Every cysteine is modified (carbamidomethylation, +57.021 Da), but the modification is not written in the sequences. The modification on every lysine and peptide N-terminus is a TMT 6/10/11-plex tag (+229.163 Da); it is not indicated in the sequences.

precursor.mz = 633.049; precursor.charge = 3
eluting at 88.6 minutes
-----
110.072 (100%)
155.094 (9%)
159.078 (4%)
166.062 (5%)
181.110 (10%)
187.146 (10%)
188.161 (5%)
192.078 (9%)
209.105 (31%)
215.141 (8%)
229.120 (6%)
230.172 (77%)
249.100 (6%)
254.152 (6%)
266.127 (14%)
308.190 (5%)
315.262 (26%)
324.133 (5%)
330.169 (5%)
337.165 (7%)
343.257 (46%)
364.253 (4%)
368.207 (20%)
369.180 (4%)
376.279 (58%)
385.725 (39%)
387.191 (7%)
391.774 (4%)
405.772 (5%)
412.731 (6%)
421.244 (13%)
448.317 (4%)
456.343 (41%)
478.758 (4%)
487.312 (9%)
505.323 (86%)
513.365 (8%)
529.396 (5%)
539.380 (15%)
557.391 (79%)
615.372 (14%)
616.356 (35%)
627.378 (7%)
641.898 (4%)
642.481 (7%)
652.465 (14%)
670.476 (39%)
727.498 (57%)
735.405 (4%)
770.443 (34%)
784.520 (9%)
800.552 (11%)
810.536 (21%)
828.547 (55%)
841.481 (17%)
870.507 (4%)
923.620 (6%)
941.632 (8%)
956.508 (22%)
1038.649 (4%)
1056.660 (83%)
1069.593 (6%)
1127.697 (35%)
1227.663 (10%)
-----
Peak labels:
- y1 +K, 376.28
- y2 +E, 505.32
- y4 +HQ, 770.44
- y4^2, 385.73
- y5 +A, 841.48
- y5^2, 421.24
- y6 +D, 956.51
- y6^2, 478.76
- y7 +I, 1069.59
- y9 +GT, 1227.66
- b1 +I, 343.26
- b2 +L, 456.34
- b3 +T, 557.39
- b4 +I, 670.48
- b5 +G, 727.50
- b6 +T, 828.55
- b7 +I, 941.63
- b8 +D, 1056.66
- b9 +A, 1127.70
- y2-H2O, 487.31
- y3-H2O, 615.37
- y3-NH3, 616.36
- y3-H2O^2, 308.19
- y5-NH3^2, 412.73
- b3-H2O, 539.38
- b4-H2O, 652.47
- b6-H2O, 810.54
- b7-H2O, 923.62
- b8-H2O, 1038.65
- a1, 315.26
- a3, 529.40
- a4, 642.48
- a6, 800.55
- parent-NH3^3, 627.38
- int(GT), 159.08
- int(AH-CO), 181.11
- int(LT-CO), 187.15
- int(AH), 209.11
- int(LT), 215.14
- int(ID), 229.12
- int(HQ), 266.13
- int(DAH), 324.13
- int(TID), 330.17
- int(AHQ), 337.17
- int(GTID), 387.19
- imm. H, 110.07
- intact tag, 230.17
Candidate sequences: {"ILTIGTIDAHQEK": "99%"}
Bond coverage: 11 of 12
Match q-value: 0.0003
Protein match: Chromosome segregation ATPase-like protein (Dhaf_2035, B8FRF7)
Precursor neutral mass: 1896.125 Da
Cleavage: one end was not made by the enzyme
Order not shown by the fragments: H10-Q11

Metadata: Organism: Desulfitobacterium hafniense DCB-2. Recorded for this sample: strain: DCB-2; material: cells; extract: OFF-Gel peptide fraction; fraction: 05. Protease: trypsin. Instrument used: Orbitrap Fusion Lumos. Fragmentation used: HCD.